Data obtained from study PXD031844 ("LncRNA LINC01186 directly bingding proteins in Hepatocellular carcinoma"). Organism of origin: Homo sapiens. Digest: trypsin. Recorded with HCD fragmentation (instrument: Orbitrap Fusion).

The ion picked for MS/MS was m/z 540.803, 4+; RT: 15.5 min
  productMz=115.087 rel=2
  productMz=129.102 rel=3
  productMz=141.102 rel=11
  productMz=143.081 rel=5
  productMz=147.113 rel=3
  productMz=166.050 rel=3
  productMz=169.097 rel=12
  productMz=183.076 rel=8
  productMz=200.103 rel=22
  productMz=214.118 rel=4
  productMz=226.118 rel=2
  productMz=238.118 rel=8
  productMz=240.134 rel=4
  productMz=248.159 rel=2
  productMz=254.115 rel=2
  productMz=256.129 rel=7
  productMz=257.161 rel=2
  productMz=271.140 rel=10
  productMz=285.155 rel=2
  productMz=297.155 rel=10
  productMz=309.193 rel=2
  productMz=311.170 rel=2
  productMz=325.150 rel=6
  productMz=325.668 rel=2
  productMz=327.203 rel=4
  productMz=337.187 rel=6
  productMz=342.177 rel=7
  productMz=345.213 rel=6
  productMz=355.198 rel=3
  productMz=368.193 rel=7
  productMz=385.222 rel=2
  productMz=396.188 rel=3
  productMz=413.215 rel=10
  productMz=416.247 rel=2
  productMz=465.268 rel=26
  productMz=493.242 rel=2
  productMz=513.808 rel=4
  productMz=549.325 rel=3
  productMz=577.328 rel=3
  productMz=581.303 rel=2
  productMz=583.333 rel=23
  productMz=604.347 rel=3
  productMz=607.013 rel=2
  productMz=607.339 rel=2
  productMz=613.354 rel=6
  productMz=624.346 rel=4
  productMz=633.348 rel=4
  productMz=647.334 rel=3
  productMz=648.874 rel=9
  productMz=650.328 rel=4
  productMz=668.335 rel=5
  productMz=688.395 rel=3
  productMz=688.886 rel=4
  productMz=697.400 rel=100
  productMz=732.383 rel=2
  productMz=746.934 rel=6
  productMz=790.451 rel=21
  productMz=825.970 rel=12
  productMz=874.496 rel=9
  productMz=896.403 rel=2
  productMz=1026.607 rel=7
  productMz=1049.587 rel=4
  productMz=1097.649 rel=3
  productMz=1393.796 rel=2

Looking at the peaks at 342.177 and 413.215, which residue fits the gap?
Observed difference: 71.038. Matching residue: alanine (A). Residue mass: 71.037.

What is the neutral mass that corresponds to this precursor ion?
Using (m/z − 1.00728) × 4, the mass is 2159.183 Da.

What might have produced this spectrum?
  AQAAAPASVPAQAPKRTQAPTK	confident

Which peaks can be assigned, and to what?
* 147.113 = y1
* 248.159 = y2
* 345.213 = y3
* 416.247 = y4
* 1026.607 = y9
* 513.808 = y9²⁺
* 1097.649 = y10
* 549.325 = y10²⁺
* 613.354 = y11²⁺
* 648.874 = y12²⁺
* 1393.796 = y13
* 697.400 = y13²⁺
* 465.268 = y13³⁺
* 746.934 = y14²⁺
* 790.451 = y15²⁺
* 825.970 = y16²⁺
* 874.496 = y17²⁺
* 583.333 = y17³⁺
* 607.013 = y18³⁺
* 200.103 = b2
* 271.140 = b3
* 342.177 = b4
* 413.215 = b5
* 581.303 = b7
* 668.335 = b8
* 129.102 = y1-H2O
* 327.203 = y3-H2O
* 604.347 = y11-H2O²⁺
* 688.395 = y13-H2O²⁺
* 688.886 = y13-NH3²⁺
* 183.076 = b2-NH3
* 254.115 = b3-NH3
* 325.150 = b4-NH3
* 396.188 = b5-NH3
* 493.242 = b6-NH3
* 650.328 = b8-H2O
* 385.222 = a5
* 115.087 = int(AA-CO)
* 141.102 = int(AP-CO)
* 143.081 = int(AA)
* 169.097 = int(AP)
* 214.118 = int(AAA)
* 238.118 = int(PAS-H2O)
* 240.134 = int(AAP)
* 256.129 = int(PAS)
* 297.155 = int(PAQ)
* 311.170 = int(AAAP)
* 355.198 = int(PASV)
* 368.193 = int(PAQA)

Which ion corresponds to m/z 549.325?
The signal at m/z 549.325 corresponds to y10²⁺, namely the last 10 residues (APKRTQAPTK), charge 2+.

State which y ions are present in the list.
y1, y2, y3, y4, y9, y10, y11, y12, y13, y14, y15, y16, y17 and y18.

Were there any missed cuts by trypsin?
Missed sites: 2, after K15 and R16.